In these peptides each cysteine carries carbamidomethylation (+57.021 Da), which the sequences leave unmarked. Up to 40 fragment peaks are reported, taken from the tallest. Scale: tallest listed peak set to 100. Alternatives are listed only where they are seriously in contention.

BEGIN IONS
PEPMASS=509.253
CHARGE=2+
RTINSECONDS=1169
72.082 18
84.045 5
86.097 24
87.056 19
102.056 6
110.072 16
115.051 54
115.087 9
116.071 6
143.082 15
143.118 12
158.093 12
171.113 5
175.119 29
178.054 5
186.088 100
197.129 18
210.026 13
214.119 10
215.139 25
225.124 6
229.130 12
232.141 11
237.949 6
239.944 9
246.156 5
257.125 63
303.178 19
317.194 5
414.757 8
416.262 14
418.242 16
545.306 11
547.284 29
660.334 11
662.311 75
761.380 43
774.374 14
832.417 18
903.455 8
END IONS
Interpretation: [Carbamyl]-AAAVDETAAR
Confidence: 90%
Modifications: carbamylation on the N-terminus; Theoretical neutral mass: 1016.4887 Da; Protein match: Putative Outer membrane protein, OmpA/MotB family (NITINOP_3176, A0A0S4L0I5); Location: 48-57; Species: Candidatus Nitrospira; Measured neutral mass: 1016.491 Da; Order taken from the database: none
Fragment matches:
175.119: y1
246.156: y2
317.194: y3
418.242: y4
547.284: y5
662.311: y6
761.380: y7
832.417: y8
903.455: y9
115.051: b1
186.088: b2
257.125: b3
87.056: a1
158.093: a2
229.130: a3
115.087: internal AA-CO
143.082: internal AA
143.118: internal AV-CO
171.113: internal AV
72.082: imm V
84.045: imm E-H2O
102.056: imm E

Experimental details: Derived from Candidatus Nitrospira inopinata. Digestion: trypsin. Spectra were acquired by HCD fragmentation; the instrument was Q Exactive HF.